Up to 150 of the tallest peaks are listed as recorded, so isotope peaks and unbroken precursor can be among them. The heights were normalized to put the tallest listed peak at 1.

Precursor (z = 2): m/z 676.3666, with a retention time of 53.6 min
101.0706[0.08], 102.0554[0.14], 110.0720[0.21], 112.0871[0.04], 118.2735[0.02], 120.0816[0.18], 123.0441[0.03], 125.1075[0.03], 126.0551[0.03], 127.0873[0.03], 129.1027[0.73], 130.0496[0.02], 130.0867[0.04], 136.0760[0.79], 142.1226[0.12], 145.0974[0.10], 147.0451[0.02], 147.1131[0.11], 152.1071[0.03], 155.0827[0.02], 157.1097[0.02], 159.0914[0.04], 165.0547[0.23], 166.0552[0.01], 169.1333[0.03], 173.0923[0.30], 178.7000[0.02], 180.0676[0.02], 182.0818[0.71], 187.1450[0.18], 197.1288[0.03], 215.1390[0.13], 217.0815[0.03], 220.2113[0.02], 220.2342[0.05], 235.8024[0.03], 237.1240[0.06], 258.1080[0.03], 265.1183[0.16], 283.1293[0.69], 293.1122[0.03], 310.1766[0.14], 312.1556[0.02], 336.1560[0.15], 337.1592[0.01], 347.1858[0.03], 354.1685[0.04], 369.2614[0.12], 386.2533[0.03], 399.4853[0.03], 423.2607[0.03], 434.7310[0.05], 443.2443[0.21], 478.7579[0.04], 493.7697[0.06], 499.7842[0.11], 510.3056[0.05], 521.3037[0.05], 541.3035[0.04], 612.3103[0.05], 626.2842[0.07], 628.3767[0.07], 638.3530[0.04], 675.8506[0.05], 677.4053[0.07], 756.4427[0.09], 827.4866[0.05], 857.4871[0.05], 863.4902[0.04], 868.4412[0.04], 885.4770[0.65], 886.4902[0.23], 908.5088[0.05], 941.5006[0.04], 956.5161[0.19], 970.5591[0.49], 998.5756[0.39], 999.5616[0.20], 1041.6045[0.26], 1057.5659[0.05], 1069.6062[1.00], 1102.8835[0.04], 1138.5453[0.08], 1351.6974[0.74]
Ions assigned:
* 101.0706 = immonium Q
* 102.0554 = immonium E
* 112.0871 = immonium R-NH3
* 136.0760 = immonium Y
* 145.0974 = AT-CO internal
* 155.0827 = AT-H2O internal
* 173.0923 = AT internal
* 182.0818 = y1
* 258.1080 = EQ internal
* 265.1183 = y2-H2O
* 283.1293 = y2
* 336.1560 = y3-H2O
* 337.1592 = y3-H2O 13C
* 354.1685 = y3
* 386.2533 = b3
* 434.7310 = b7-NH3++
* 443.2443 = b7++
* 499.7842 = b8++
* 612.3103 = y10++
* 628.3767 = b5
* 756.4427 = b6
* 857.4871 = a7
* 868.4412 = b7-NH3
* 885.4770 = b7
* 998.5756 = b8
* 1041.6045 = a9
* 1069.6062 = b9
Best candidate: KTRLEQEIATY - very strong
Modified residues: none | Chemical formula: C59H98N16O20 | Monoisotopic mass: 1350.7143 Da | Precursor mass error: +3.2 ppm | Backbone bonds with an ion: 8 of 10 | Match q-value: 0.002

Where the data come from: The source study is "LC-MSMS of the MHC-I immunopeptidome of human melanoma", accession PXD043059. Sample origin: Homo sapiens. Conditions of this sample: extract: MHC class I immunoprecipitated peptides. The peptides under study were measured in the absence of a protease digestion step. The peptides were measured on orbitrap.